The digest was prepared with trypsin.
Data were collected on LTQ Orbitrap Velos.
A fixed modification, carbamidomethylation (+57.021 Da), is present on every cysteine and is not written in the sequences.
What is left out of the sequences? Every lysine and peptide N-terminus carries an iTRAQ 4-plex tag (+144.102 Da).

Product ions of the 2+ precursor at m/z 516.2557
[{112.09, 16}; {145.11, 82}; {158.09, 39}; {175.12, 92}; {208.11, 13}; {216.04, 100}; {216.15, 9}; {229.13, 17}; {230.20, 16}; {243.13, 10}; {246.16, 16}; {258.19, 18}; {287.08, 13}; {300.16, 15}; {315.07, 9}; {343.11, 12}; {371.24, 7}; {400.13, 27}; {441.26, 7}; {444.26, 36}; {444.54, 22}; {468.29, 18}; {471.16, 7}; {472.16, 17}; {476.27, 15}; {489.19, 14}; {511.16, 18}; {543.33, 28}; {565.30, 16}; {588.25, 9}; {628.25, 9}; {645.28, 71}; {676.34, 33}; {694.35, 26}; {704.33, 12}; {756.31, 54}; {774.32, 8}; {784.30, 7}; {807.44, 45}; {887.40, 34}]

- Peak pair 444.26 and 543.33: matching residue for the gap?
  Here the gap is 99.07, a match for valine (V) with its residue mass of 99.07.

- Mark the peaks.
  112.09: R-17 immonium
145.11: intact tag
158.09: y_1-17
175.12: y_1
216.04: Y(ph) immonium
229.13: y_2-17
230.20: a_1
246.16: y_2
258.19: b_1
287.08: int. Y[+79.9663]A-28
315.07: int. Y[+79.9663]A
343.11: int. VY[+79.9663]
400.13: int. GVY[+79.9663]
444.26: b_3
471.16: int. GVY[+79.9663]A
472.16: y_3-17
489.19: y_3
543.33: b_4
588.25: y_4
628.25: y_5-17
645.28: y_5
756.31: y_6-18
774.32: y_6

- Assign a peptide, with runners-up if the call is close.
  1. IEGVY[+79.9663]AR (confidence 0.99)

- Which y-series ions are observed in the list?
  y1, y2, y3, y4, y5 and y6.

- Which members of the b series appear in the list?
  b1, b3 and b4.